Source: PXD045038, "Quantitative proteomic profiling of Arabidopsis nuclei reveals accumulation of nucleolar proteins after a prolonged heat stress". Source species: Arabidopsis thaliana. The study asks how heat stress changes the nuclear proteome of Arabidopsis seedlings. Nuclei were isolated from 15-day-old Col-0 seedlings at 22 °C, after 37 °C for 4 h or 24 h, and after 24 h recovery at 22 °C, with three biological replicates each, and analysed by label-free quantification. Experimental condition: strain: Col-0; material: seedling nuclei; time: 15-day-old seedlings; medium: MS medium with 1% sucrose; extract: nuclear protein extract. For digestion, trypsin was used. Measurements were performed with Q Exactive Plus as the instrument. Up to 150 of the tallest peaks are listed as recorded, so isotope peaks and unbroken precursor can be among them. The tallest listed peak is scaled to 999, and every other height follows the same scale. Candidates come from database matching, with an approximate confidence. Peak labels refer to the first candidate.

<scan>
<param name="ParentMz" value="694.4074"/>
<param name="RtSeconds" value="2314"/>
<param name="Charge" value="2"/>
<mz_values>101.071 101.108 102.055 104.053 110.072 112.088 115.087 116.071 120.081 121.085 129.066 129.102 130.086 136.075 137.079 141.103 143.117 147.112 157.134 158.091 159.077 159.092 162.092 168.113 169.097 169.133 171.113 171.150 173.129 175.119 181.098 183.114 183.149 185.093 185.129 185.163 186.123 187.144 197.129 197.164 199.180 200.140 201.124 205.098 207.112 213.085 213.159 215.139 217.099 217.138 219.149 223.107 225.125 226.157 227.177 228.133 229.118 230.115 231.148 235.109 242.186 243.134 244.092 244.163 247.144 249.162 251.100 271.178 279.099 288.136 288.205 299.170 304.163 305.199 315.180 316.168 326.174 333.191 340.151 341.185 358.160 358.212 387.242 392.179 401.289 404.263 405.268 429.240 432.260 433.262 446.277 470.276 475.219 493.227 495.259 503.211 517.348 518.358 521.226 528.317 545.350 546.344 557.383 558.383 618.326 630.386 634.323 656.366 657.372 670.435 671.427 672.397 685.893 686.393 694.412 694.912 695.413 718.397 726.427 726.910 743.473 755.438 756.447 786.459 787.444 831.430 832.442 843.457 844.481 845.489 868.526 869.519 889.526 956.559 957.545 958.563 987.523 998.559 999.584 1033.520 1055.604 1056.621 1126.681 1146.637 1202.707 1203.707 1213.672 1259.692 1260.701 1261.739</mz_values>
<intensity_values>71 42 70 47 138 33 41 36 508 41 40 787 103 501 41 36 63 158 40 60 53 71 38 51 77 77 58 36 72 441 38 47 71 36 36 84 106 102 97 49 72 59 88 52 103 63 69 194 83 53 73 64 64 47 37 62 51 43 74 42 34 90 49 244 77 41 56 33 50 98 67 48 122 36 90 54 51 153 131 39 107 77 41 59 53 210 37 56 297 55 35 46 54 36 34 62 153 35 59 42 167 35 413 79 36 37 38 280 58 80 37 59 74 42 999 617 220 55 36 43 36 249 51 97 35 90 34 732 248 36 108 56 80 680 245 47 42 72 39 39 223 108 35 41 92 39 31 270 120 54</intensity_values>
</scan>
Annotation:
175.119 y1
288.205 y2
401.289 y3
557.383 y5
672.397 y6
786.459 y7
843.457 y8
956.559 y9
1055.604 y10
528.317 y10++
1202.707 y11
1259.692 y12
186.123 b2
333.191 b3
432.260 b4
545.350 b5
831.430 b8
987.523 b10
1213.672 b12
158.091 y1-NH3
271.178 y2-NH3
168.113 b2-H2O
169.097 b2-NH3
315.180 b3-H2O
316.168 b3-NH3
101.108 a1
305.199 a3
404.263 a4
517.348 a5
685.893 parent-NH3++
304.163 int GFV
112.088 immonium R-NH3
120.081 immonium F
121.085 immonium F isotope
405.268 a4 isotope
433.262 b4 isotope
558.383 y5 isotope
686.393 parent-NH3++ isotope
1203.707 y11 isotope
1260.701 y12 isotope
Proposed sequence: KGFVLGNDGVLLR (almost certain, 99%)
Chemical formula: C63H106N18O17 | Calculated mass: 1386.7983 Da | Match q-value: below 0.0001 | Measured neutral mass: 1386.800 Da | Order taken from the database: G9-V10
Another precursor seems to contribute: ELDYLVGAVANPK, charge 2, m/z 694.88; its peaks: y1 147.112, b2 243.134, y2 244.163, b3 358.160, b4 521.226, y8 755.438, y9 868.526